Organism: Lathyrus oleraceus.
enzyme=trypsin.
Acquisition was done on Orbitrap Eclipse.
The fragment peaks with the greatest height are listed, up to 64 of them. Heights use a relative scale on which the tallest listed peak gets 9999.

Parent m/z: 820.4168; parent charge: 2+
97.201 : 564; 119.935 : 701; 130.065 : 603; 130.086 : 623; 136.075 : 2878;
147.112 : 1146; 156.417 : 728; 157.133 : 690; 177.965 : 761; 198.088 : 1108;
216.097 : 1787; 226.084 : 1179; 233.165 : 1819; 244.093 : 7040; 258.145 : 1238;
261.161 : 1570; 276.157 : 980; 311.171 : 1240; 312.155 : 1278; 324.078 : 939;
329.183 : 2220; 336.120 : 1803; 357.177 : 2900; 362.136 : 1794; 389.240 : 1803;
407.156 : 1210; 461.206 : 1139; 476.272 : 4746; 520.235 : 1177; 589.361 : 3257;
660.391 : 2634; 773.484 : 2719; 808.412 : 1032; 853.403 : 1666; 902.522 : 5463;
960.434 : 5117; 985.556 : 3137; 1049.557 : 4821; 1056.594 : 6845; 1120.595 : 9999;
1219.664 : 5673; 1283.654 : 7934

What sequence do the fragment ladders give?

Precursor record: m/z 820.4168 | charge 2+ | neutral mass 1638.819 Da.

y ladder, starting at 19.018 for water plus a proton, read from the C-terminus:
y1 147.112: +128.094 = K
y2 276.157: +129.045 = E
y3 389.240: +113.083 = L/I
y4 476.272: +87.032 = S
y5 589.361: +113.089 = L/I
y6 660.391: +71.030 = A
y7 773.484: +113.093 = L/I
y8 902.522: +129.038 = E
y9 1049.557: +147.035 = M(+15.99)
y10 1120.595: +71.038 = A
y11 1283.654: +163.059 = Y
From the last y ion up to MH+: 356.17 = a gap, not read here

The b ladder begins at 1.007 (a proton) and is read from the N-terminus:
b? 244.093: +243.086 = possibly D + Q, or E + N, or G + W
b? 357.177: +113.084 = L/I
b? 520.235: +163.058 = Y

Putting the steps together: [243.086]LYAM(ox)ELALSLEK. This is not a full sequence. Leu and Ile weigh the same, so both are written L.

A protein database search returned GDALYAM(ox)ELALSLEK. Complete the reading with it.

243.086 Da is GDA, whose residues add up to 243.086.
Peptide mass: 1638.817 Da (calculated).

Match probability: 0.99
Interpreted peaks: 130.09: y1-17, 136.08: immonium Y, 147.11: y1, 216.10: a3, 226.08: b3-18, 244.09: b3, 258.15: y2-18, 276.16: y2, 329.18: a4, 357.18: b4, 389.24: y3, 461.21: int AM(ox)EL, 476.27: y4, 520.24: b5, 589.36: y5, 660.39: y6, 773.48: y7, 902.52: y8, 985.56: y9-64, 1049.56: y9, 1056.59: y10-64, 1120.60: y10, 1219.66: y11-64, 1283.65: y11